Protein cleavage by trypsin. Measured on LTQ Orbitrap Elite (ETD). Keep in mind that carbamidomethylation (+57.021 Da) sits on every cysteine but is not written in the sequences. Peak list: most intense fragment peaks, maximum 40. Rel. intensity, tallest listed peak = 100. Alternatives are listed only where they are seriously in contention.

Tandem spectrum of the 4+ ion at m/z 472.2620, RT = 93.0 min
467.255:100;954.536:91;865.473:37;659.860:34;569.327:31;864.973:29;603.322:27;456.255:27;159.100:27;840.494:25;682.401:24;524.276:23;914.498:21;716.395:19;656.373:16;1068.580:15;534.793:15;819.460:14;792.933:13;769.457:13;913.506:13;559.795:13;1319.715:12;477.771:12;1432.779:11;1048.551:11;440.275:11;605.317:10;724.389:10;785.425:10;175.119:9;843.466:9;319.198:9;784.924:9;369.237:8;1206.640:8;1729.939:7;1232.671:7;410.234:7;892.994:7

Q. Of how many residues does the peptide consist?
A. Peptide length = 17 residues.

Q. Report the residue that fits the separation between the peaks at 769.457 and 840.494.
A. Delta = 71.037; match: alanine (A) (residue mass 71.037).

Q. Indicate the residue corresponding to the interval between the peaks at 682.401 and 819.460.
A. Gap of 137.059 observed, consistent with residue mass 137.059 for histidine (H).

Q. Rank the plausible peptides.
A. SLTHLSLANNHLEALPR
Match confidence: secure, 99%
Not ruled out: none

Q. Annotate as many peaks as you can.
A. 159.100 (z1), 175.119 (y1), 319.198 (c3), 369.237 (z3), 410.234 (z7^2+), 440.275 (z4), 456.255 (c4), 467.255 (z8^2+), 477.771 (c9^2+), 524.276 (z9^2+), 534.793 (c10^2+), 559.795 (z10^2+), 603.322 (c11^2+), 656.373 (c6), 659.860 (c12^2+), 682.401 (z6), 716.395 (z13^2+), 724.389 (c13^2+), 769.457 (c7), 784.924 (z14^2+), 785.425 (z14^2+ iso1), 819.460 (z7), 840.494 (c8), 864.973 (c16^2+), 865.473 (c16^2+ iso1), 954.536 (c9), 1048.551 (z9+H), 1068.580 (c10), 1232.671 (z11+H), 1319.715 (z12+H)